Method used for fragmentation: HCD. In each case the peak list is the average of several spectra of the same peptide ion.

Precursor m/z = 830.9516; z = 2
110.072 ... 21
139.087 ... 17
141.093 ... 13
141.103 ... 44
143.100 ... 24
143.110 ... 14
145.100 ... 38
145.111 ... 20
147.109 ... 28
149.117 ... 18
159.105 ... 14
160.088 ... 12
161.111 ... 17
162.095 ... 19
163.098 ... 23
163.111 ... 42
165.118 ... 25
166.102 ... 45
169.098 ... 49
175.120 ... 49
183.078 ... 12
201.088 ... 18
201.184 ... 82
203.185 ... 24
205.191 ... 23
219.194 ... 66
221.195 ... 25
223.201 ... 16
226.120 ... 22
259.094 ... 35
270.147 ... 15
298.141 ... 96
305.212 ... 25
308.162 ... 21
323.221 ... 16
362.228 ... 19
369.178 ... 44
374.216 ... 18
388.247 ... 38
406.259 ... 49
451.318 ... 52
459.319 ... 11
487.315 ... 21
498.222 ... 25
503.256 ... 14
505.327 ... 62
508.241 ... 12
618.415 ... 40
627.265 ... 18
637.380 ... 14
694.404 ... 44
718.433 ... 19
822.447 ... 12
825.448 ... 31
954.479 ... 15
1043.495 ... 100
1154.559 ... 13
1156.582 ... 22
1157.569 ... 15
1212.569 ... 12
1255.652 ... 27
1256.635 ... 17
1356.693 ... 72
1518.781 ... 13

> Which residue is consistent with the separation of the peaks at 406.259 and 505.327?
For a gap of 99.068, the match is valine (V), with residue mass 99.068.

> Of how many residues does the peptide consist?
A total of 11 residues.

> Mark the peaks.
y1 (175.12), y3 (374.22), y4 (503.26), y8 (1043.50), y9 (1156.58), y10 (1255.65), b1 (406.26), b2 (505.33), b3 (618.42), b2-H2O (487.32), precursor-NH3(2+) (822.45), intact tag (305.21), y9 M+1 (1157.57), y10 M+1 (1256.64)

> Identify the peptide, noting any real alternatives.
(itraq8)-TVIPQWEEQAR 99%

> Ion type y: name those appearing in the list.
y1, y3, y4, y8, y9 and y10.

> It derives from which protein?
Cytochrome c-552 (nrfA, P0ABK9), residues 461 to 471.